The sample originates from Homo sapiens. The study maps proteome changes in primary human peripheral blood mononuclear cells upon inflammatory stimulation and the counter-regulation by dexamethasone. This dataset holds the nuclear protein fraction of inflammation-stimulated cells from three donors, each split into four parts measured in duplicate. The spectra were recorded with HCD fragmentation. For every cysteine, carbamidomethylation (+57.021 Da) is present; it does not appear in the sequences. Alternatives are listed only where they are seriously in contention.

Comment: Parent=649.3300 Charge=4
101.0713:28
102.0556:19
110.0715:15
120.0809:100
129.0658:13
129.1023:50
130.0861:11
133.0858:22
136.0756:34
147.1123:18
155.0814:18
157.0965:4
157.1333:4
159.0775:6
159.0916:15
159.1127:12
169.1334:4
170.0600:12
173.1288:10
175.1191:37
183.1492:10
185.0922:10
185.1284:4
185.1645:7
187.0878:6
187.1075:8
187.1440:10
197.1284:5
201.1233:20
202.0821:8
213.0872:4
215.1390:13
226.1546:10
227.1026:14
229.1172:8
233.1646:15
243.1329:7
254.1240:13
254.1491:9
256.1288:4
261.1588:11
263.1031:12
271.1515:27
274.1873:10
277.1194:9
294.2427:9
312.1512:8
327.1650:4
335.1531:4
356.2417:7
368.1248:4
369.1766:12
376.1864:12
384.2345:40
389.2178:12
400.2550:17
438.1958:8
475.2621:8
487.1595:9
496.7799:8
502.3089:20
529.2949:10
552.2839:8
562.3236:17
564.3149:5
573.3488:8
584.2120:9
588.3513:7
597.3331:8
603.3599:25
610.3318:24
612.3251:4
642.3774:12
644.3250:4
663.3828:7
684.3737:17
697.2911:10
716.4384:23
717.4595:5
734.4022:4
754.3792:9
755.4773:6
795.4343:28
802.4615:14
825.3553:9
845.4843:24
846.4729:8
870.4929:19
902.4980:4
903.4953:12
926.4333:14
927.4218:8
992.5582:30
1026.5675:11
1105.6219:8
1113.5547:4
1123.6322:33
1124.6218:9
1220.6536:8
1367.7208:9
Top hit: NRIPESGGDNSVFDIFELTGAARK via the M+1 peak
Confidence: 85%
Runners-up: NRIPESGGDN[Deamidated]SVFDIFELTGAARK [5%]
A deamidated peptide is hard to tell from a heavier isotope of the unmodified one.
Modifications: none
Molecular formula: C112H177N33O38
Calculated monoisotopic mass: 2592.2932 Da
Protein match: Thrombospondin-1 (THBS1, P07996)
Observed mass: 2593.291 Da (M+1 peak)
Annotated peaks for the leading candidate: y1 = 147.1123, y5 = 502.3089, y6 = 603.3599, y7 = 716.4384, y8 = 845.4843, y9 = 992.5582, y9++ = 496.7799, y10 = 1105.6219, y11 = 1220.6536, y12 = 1367.7208, y12++ = 684.3737, b2 = 271.1515, b3 = 384.2345, b5 = 610.3318, b7 = 754.3792, b9 = 926.4333, y1-H2O = 129.1023, y1-NH3 = 130.0861, b2-NH3 = 254.1240, b7-NH3++ = 369.1766, a3 = 356.2417, int. SGG = 202.0821, int. FDI = 376.1864, imm. E = 102.0556, imm. F = 120.0809